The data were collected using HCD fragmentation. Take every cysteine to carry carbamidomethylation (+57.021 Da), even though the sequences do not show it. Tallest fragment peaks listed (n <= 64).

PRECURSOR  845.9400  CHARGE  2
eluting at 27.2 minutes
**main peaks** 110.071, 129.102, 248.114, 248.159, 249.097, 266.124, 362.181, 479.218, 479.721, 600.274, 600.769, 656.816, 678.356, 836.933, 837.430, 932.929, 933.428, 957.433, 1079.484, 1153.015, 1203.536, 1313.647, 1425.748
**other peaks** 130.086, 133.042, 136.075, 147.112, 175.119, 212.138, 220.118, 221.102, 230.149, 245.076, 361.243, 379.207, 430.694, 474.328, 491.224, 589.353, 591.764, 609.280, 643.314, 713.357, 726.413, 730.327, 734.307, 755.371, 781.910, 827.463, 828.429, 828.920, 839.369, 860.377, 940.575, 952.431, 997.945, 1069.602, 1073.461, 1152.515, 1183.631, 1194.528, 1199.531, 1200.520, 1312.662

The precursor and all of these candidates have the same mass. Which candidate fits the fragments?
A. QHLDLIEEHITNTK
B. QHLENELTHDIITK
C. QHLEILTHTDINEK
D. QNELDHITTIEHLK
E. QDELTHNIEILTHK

The answer is QHLENELTHDIITK, option B. Ion matches (b and y): 7 for A, 14 for B, 7 for C, 3 for D and 2 for E.

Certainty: high
Peak labels: 110.071 immonium H, 129.102 y_1-H2O, 130.086 y_1-NH3, 147.112 y_1, 230.149 y_2-H2O, 248.114 b_2-H2O, 248.159 y_2, 249.097 b_2-NH3, 266.124 b_2, 361.243 y_3, 362.181 b_3-NH3, 379.207 b_3, 474.328 y_4, 491.224 b_4-NH3, 589.353 y_5, 600.274 b_10-H2O++, 600.769 b_10-NH3++, 609.280 b_10++, 656.816 b_11-H2O++, 713.357 b_12-H2O++, 726.413 y_6, 734.307 b_6-NH3, 781.910 y_13++, 827.463 y_7, 836.933 parent-H2O++, 837.430 parent-NH3++, 1183.631 y_10, 1199.531 b_10-H2O, 1200.520 b_10-NH3, 1312.662 y_11, 1425.748 y_12